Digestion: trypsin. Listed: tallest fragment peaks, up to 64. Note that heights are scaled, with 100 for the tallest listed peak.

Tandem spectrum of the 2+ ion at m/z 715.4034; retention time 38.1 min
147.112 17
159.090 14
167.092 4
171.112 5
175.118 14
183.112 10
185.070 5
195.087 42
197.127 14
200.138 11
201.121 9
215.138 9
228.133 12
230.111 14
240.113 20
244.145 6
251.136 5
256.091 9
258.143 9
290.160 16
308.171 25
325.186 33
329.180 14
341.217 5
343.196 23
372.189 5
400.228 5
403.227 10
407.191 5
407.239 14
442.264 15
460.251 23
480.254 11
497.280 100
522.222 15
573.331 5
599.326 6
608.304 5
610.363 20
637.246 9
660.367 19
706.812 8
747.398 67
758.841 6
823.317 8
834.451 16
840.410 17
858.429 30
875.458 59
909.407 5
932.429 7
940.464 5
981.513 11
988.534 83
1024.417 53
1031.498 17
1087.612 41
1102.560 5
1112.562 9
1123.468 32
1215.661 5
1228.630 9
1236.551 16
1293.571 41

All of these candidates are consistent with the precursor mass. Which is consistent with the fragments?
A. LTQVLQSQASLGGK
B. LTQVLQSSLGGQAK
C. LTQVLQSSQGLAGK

Option B.

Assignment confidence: very strong, 99%
Fragment matches:
m/z 988.534: y10
m/z 747.398: y8
m/z 875.458: y9
m/z 1087.612: y11
m/z 325.186: b3-18
m/z 858.429: y9-17
m/z 460.251: y5
m/z 343.196: b3
m/z 660.367: y7
m/z 147.112: y1
m/z 442.264: b4
m/z 329.180: y3-17
m/z 230.111: internal TQ
m/z 197.127: b2-18
m/z 228.133: internal QV
m/z 200.138: y2-18
m/z 403.227: y4
m/z 215.138: b2
m/z 201.121: y2-17
m/z 258.143: internal SLG
m/z 599.326: y12-18^2+
m/z 573.331: y6
m/z 341.217: internal QVL
m/z 171.112: internal LG
m/z 1215.661: y12